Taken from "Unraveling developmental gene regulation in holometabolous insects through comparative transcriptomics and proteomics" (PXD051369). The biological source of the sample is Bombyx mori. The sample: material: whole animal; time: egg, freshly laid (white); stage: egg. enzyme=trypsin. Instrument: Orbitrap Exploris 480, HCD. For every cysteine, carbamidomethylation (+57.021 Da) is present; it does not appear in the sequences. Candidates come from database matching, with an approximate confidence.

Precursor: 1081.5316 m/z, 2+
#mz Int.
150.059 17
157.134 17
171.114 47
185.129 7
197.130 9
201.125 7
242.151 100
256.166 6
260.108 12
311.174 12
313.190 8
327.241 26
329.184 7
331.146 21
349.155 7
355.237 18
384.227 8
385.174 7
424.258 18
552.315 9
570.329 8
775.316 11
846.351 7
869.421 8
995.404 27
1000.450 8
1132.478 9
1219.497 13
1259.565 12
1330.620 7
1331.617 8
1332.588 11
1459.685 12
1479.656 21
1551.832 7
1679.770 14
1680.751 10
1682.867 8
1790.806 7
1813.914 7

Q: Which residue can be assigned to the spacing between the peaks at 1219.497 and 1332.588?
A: Spacing 113.091 -> leucine or isoleucine (L/I), residue mass 113.084.

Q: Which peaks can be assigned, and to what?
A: y1 +M = 150.059, y3 +QA = 349.155, y9 = 995.404, y10 +H = 1132.478, y11 +S = 1219.497, y12 +I = 1332.588, y13 +F = 1479.656, y15 +SI = 1679.770, b2 +VA = 171.114, b3 +A = 242.151, b4 +I = 355.237, b6 +QS = 570.329, b15 = 1551.832, b16 +M = 1682.867, b17 +M = 1813.914, y3-H2O = 331.146, y16-NH3 = 1790.806, b6-H2O = 552.315, a4 = 327.241, internal-AI-CO = 157.134, internal-AI = 185.129, internal-SI = 201.125, internal-AAI = 256.166, internal-MQ = 260.108, internal-IQS-H2O = 311.174, internal-AIQ = 313.190, internal-IQS = 329.184, internal-AAIQ = 384.227, internal-PTGE = 385.174

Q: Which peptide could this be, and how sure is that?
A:
  VAAIQSIFISHPTGEMMQAM	0.99

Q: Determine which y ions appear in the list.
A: y1, y3, y9, y10, y11, y12, y13 and y15.

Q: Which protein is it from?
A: Vitellogenin (VG, Q27309), residues 705 to 724 (other genes whose proteins hold it: 1).